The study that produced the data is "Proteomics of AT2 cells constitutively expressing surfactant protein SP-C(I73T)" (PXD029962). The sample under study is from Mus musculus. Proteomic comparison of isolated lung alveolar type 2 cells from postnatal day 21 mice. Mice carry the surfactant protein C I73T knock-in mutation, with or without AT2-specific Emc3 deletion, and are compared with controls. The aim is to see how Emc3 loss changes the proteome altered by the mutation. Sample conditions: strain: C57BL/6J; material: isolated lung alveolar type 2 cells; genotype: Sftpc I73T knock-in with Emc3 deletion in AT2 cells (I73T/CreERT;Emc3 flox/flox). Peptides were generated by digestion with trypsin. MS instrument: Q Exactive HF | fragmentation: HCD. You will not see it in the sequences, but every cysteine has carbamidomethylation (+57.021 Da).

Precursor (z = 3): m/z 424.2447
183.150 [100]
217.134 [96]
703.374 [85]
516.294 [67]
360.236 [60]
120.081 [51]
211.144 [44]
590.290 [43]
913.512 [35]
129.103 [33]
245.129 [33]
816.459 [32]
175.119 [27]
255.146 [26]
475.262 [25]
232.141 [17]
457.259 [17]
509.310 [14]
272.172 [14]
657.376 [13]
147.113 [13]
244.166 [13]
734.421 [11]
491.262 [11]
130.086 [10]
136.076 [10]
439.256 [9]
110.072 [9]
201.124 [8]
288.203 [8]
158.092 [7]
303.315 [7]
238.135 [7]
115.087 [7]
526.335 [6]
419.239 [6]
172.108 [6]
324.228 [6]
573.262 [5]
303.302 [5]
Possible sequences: {"LPFPIIDDKGR": 0.99}
Molecular formula: C59H95N15O16 | Error: +3.3 ppm | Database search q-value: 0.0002 | From protein: Peroxiredoxin-6 (Prdx6, O08709) | Organism: Mus musculus | Residues whose order the peaks leave open: L1-P2
Assigned peaks: 183.150 a2, 217.134 internal PF-CO, 703.374 y6, 360.236 y3, 120.081 immonium F, 211.144 b2, 590.290 y5, 913.512 y8, 245.129 internal PF, 816.459 y7, 175.119 y1, 475.262 y4, 232.141 y2, 457.259 y8++, 439.256 internal PIID, 158.092 y1-NH3, 238.135 y4++, 172.108 y3-NH3++, 324.228 internal PII, 573.262 y5-NH3